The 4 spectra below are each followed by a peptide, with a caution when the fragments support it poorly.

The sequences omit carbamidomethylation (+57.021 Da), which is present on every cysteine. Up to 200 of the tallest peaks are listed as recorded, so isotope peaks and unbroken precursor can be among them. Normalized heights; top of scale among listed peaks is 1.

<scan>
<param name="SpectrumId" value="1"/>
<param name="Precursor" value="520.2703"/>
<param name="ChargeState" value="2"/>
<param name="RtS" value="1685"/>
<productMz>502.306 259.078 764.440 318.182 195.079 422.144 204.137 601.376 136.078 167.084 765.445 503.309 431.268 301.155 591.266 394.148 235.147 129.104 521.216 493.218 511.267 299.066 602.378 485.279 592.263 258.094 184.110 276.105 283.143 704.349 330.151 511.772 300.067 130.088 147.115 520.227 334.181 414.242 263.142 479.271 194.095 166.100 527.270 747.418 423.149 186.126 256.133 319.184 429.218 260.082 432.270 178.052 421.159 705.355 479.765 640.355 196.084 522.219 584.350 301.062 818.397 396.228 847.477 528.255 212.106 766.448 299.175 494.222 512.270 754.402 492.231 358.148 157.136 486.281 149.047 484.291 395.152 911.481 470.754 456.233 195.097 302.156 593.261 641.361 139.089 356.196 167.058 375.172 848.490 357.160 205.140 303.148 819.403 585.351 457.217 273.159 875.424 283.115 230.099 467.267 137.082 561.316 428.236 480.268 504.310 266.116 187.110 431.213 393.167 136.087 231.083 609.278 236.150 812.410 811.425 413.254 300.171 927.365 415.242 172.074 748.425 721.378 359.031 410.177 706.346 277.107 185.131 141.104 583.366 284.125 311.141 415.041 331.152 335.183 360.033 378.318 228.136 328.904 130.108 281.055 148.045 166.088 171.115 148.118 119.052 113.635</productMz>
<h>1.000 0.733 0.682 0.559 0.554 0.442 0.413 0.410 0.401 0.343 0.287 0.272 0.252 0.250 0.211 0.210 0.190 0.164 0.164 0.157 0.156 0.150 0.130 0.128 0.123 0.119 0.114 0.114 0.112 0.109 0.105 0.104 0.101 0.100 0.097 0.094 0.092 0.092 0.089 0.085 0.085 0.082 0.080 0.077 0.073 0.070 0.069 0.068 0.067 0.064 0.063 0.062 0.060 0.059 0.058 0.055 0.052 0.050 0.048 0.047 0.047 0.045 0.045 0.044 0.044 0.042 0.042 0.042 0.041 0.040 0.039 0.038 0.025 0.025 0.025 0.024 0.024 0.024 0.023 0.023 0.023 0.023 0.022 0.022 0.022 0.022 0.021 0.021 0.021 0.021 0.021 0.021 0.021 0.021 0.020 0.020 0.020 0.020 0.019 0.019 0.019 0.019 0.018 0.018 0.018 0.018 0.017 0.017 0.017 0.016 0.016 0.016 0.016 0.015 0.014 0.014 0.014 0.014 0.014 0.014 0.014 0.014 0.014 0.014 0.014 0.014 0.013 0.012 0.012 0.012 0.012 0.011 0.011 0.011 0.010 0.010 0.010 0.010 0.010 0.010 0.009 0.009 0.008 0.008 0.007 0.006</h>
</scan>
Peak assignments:
m/z 147.115: y1
m/z 204.137: y2
m/z 318.182: y3
m/z 431.268: y4
m/z 502.306: y5
m/z 601.376: y6
m/z 764.440: y7
m/z 911.481: y8
m/z 276.105: b2
m/z 609.278: b5
m/z 129.104: y1-H2O
m/z 130.088: y1-NH3
m/z 186.126: y2-H2O
m/z 187.110: y2-NH3
m/z 300.171: y3-H2O
m/z 301.155: y3-NH3
m/z 413.254: y4-H2O
m/z 414.242: y4-NH3
m/z 485.279: y5-NH3
m/z 584.350: y6-NH3
m/z 747.418: y7-NH3
m/z 847.477: y8-CH4SO
m/z 212.106: b2-CH4SO
m/z 258.094: b2-H2O
m/z 259.078: b2-NH3
m/z 375.172: b3-CH4SO
m/z 421.159: b3-H2O
m/z 422.144: b3-NH3
m/z 591.266: b5-H2O
m/z 704.349: b6-H2O
m/z 818.397: b7-H2O
m/z 875.424: b8-H2O
m/z 511.267: precursor-H2O++
m/z 157.136: internal AL-CO
m/z 171.115: internal VA
m/z 172.074: internal NG
m/z 185.131: internal AL
m/z 228.136: internal LN
m/z 235.147: internal YV-CO
m/z 263.142: internal YV
m/z 299.175: internal ALN
m/z 334.181: internal YVA
m/z 356.196: internal ALNG
m/z 410.177: internal M(ox)YV
m/z 136.078: Imm-Y
m/z 130.108: y1-H2O M+1
m/z 137.082: Imm-Y M+1
m/z 148.118: y1 M+1
m/z 205.140: y2 M+1
m/z 236.150: internal YV-CO M+1
m/z 260.082: b2-NH3 M+1
m/z 277.107: b2 M+1
m/z 302.156: y3-NH3 M+1
m/z 319.184: y3 M+1
m/z 335.183: internal YVA M+1
m/z 415.242: y4-NH3 M+1
m/z 423.149: b3-NH3 M+1
m/z 432.270: y4 M+1
m/z 486.281: y5-NH3 M+1
m/z 503.309: y5 M+1
m/z 504.310: y5 M+2
m/z 511.772: precursor-H2O++ M+1
m/z 512.270: precursor-H2O++ M+2
m/z 585.351: y6-NH3 M+1
m/z 602.378: y6 M+1
m/z 705.355: b6-H2O M+1
m/z 748.425: y7-NH3 M+1
m/z 765.445: y7 M+1
m/z 766.448: y7 M+2
m/z 819.403: b7-H2O M+1
What it could be:
- QM(ox)YVALNGK (very high)
PTMs: oxidation on M2
Elemental formula: C45H74N12O14S
Theoretical neutral mass: 1038.5168 Da
Cleavages seen: 8 of 8
Stretches of unproven order: none

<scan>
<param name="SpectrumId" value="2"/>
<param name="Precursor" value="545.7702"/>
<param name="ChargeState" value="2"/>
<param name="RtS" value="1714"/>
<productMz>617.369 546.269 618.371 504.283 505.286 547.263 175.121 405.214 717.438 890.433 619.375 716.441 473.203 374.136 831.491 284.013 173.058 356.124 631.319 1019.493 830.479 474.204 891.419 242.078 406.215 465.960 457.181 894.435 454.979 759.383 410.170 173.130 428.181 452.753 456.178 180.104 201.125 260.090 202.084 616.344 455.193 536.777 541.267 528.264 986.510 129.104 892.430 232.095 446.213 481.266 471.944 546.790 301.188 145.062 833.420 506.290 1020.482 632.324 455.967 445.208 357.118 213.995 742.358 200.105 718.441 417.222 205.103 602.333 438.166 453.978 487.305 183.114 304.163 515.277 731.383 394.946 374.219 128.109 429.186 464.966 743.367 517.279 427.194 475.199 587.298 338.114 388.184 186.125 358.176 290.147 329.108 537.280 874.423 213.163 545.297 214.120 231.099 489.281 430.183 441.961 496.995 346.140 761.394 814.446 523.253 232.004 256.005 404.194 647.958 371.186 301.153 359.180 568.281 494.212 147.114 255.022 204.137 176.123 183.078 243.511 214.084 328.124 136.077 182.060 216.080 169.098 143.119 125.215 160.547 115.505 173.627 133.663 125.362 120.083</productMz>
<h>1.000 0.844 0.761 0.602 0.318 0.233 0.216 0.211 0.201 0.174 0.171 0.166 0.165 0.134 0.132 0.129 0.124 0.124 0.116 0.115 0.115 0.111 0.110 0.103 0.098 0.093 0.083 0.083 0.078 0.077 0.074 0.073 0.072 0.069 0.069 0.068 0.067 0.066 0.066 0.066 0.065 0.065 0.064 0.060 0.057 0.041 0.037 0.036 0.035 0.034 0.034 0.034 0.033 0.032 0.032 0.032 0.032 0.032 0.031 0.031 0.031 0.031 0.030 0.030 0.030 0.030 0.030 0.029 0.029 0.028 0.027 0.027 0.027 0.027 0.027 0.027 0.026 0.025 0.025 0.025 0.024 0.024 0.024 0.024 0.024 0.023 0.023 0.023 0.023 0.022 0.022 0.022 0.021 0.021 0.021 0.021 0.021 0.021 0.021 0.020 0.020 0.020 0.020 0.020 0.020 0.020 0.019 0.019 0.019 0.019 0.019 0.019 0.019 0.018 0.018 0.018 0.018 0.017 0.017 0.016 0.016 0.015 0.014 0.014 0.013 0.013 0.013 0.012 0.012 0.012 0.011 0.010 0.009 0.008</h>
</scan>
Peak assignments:
m/z 175.121: y1
m/z 304.163: y2
m/z 405.214: y3
m/z 504.283: y4
m/z 617.369: y5
m/z 716.441: y6
m/z 830.479: y7
m/z 173.058: b2
m/z 260.090: b3
m/z 374.136: b4
m/z 473.203: b5
m/z 388.184: y3-NH3
m/z 242.078: b3-H2O
m/z 356.124: b4-H2O
m/z 455.193: b5-H2O
m/z 456.178: b5-NH3
m/z 568.281: b6-H2O
m/z 145.062: a2
m/z 232.095: a3
m/z 346.140: a4
m/z 445.208: a5
m/z 536.777: precursor-NH3++
m/z 173.130: internal VT-CO
m/z 183.114: internal VT-H2O
m/z 186.125: internal NV-CO
m/z 201.125: internal VT
m/z 202.084: internal SN
m/z 213.163: internal VI
m/z 214.120: internal NV
m/z 231.099: internal TE
m/z 301.153: internal SNV
m/z 358.176: internal GSNV
m/z 176.123: y1 M+1
m/z 406.215: y3 M+1
m/z 474.204: b5 M+1
m/z 505.286: y4 M+1
m/z 506.290: y4 M+2
m/z 537.280: precursor-NH3++ M+1
m/z 618.371: y5 M+1
m/z 619.375: y5 M+2
m/z 717.438: y6 M+1
m/z 718.441: y6 M+2
What it could be:
- DGSNVIVTER picked at isotope +1 (high)
PTMs: none
Elemental formula: C44H76N14O18
Theoretical neutral mass: 1088.5462 Da
Cleavages seen: 8 of 9
Stretches of unproven order: D1-G2

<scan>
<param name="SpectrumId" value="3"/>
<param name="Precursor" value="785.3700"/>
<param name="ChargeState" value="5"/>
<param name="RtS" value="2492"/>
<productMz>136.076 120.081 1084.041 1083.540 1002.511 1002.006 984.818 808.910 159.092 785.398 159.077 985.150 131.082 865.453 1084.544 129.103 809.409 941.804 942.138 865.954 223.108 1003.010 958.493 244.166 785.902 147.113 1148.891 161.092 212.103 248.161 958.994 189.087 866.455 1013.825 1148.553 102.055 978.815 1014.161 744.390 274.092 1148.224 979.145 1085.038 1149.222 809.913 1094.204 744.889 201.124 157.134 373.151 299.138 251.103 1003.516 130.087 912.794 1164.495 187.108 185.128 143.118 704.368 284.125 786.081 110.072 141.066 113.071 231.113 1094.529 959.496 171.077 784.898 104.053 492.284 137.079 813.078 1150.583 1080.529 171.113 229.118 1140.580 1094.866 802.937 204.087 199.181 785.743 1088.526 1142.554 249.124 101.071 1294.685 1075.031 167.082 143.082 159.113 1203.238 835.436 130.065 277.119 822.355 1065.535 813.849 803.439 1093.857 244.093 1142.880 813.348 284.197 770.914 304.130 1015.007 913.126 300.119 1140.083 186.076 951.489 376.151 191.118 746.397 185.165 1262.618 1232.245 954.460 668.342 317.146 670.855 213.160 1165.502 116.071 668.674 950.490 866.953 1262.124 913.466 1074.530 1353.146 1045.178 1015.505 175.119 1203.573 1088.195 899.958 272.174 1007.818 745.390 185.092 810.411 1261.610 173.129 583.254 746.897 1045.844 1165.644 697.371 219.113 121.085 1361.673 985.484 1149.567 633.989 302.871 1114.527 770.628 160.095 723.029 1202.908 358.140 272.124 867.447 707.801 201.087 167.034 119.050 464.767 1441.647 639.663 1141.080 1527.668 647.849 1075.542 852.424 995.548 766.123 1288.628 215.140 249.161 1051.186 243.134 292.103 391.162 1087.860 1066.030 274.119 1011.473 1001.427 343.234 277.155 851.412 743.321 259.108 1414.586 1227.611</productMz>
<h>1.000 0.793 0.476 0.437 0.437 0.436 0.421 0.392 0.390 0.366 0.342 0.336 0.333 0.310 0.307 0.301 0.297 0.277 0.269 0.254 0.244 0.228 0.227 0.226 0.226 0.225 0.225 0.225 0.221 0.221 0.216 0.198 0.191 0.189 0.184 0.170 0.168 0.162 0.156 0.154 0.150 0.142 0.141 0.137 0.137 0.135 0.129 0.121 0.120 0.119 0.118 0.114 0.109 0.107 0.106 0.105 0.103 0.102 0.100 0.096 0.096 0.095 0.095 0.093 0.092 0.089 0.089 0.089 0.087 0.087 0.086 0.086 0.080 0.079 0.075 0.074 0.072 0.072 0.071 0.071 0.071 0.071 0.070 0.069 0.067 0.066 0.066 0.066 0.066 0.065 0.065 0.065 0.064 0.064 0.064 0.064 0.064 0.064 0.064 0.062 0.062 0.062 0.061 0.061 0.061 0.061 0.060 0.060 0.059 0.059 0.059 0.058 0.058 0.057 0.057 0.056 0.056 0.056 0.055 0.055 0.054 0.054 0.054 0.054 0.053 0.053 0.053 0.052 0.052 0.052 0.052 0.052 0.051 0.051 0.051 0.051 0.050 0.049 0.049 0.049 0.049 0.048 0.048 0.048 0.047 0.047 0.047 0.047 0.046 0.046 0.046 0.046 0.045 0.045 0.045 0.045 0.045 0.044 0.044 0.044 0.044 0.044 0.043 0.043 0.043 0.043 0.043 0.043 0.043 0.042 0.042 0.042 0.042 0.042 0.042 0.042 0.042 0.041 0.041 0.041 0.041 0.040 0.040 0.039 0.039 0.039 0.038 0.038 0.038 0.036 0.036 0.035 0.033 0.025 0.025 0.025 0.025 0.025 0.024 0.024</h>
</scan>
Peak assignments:
m/z 147.113: y1
m/z 248.161: y2
m/z 492.284: y4
m/z 704.368: y6
m/z 1227.611: y10
m/z 670.855: y11++
m/z 744.390: y12++
m/z 808.910: y13++
m/z 865.453: y14++
m/z 958.493: y15++
m/z 1002.006: y16++
m/z 668.342: y16+++
m/z 1083.540: y17++
m/z 1140.083: y18++
m/z 1361.673: y22++
m/z 1093.857: y26+++
m/z 1148.224: y27+++
m/z 159.077: b2
m/z 317.146: b4
m/z 822.355: b14++
m/z 129.103: y1-H2O
m/z 130.087: y1-NH3
m/z 116.071: y2-NH3++
m/z 343.234: y3-H2O
m/z 1074.530: y17-H2O++
m/z 141.066: b2-H2O
m/z 212.103: b3-H2O
m/z 299.138: b4-H2O
m/z 813.348: b14-H2O++
m/z 131.082: a2
m/z 173.129: internal SL-CO
m/z 201.124: internal SL
m/z 215.140: internal IT
m/z 223.108: internal SY-CO
m/z 243.134: internal EI
m/z 244.093: internal NE
m/z 249.124: internal EF-CO
m/z 249.161: internal IY-CO
m/z 251.103: internal SY
m/z 259.108: internal EF-H2O
m/z 274.119: internal SW
m/z 277.119: internal EF
m/z 277.155: internal IY
m/z 101.071: Imm-Q
m/z 102.055: Imm-E
m/z 104.053: Imm-M
m/z 110.072: Imm-H
m/z 120.081: Imm-F
m/z 136.076: Imm-Y
m/z 159.092: Imm-W
m/z 121.085: Imm-F M+1
m/z 137.079: Imm-Y M+1
m/z 160.095: Imm-W M+1
m/z 668.674: y16+++ M+1
m/z 744.889: y12++ M+1
m/z 745.390: y12++ M+2
m/z 809.409: y13++ M+1
m/z 809.913: y13++ M+2
m/z 810.411: y13++ M+3
m/z 813.849: b14-H2O++ M+1
m/z 865.954: y14++ M+1
m/z 866.455: y14++ M+2
m/z 866.953: y14++ M+3
m/z 958.994: y15++ M+1
m/z 959.496: y15++ M+2
m/z 1002.511: y16++ M+1
m/z 1003.010: y16++ M+2
m/z 1003.516: y16++ M+3
m/z 1075.031: y17-H2O++ M+1
m/z 1084.041: y17++ M+1
m/z 1084.544: y17++ M+2
m/z 1085.038: y17++ M+3
m/z 1140.580: y18++ M+1
m/z 1141.080: y18++ M+2
m/z 1148.553: y27+++ M+1
m/z 1148.891: y27+++ M+2
m/z 1149.222: y27+++ M+3
What it could be:
- ASASYYEQYHSLNEIYSWIEFITERHPDMLTK picked at isotope +1 (low)
- ASASYYEQ(deam)YHSLNEIYSWIEFITERHPDMLTK (very low)
- ASASYYEQYHSLN(deam)EIYSWIEFITERHPDMLTK (very low)

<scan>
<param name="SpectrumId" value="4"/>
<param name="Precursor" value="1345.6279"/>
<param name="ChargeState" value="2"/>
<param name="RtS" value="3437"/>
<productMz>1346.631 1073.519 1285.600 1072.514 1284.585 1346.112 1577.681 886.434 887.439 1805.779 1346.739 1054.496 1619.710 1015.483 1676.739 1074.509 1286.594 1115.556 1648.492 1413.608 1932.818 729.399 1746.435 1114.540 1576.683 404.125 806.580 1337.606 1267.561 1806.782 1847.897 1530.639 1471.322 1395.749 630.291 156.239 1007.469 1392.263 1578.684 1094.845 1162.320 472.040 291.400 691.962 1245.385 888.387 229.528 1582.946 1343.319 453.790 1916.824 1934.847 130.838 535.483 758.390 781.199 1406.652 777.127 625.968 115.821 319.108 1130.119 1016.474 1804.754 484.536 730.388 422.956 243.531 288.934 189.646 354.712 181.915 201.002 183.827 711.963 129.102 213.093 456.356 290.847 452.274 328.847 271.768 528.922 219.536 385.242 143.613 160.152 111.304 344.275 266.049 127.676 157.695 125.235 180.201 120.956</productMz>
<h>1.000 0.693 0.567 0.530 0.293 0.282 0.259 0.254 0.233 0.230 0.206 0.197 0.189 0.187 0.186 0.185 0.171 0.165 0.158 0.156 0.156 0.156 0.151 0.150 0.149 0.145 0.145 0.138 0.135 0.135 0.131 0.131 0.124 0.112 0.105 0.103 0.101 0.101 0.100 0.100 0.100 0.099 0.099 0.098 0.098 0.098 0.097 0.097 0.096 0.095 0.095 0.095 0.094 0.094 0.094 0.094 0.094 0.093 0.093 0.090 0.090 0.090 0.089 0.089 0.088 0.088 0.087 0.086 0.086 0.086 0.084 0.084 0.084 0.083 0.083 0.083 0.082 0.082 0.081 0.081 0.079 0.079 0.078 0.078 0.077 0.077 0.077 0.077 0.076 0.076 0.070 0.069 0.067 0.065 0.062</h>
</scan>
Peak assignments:
m/z 1072.514: y9
m/z 1284.585: y11
m/z 1413.608: y12
m/z 1576.683: y13
m/z 758.390: b6
m/z 886.434: b7
m/z 1015.483: b8
m/z 1114.540: b9
m/z 1406.652: b11
m/z 129.102: y1-H2O
m/z 1054.496: y9-H2O
m/z 1267.561: y11-NH3
m/z 730.388: a6
m/z 887.439: b7 M+1
m/z 1073.519: y9 M+1
m/z 1577.681: y13 M+1
m/z 1578.684: y13 M+2
What it could be:
- KLNECLQEVYEPDWPGRDEANK (high)
PTMs: only the fixed ones
Elemental formula: C116H176N32O40S
Theoretical neutral mass: 2689.2442 Da
Cleavages seen: 7 of 21
Stretches of unproven order: K1-L6, P12-D13, W14-K22

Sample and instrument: Origin (species): Homo sapiens. Peptides were produced with trypsin as the protease. Fragmentation method: HCD.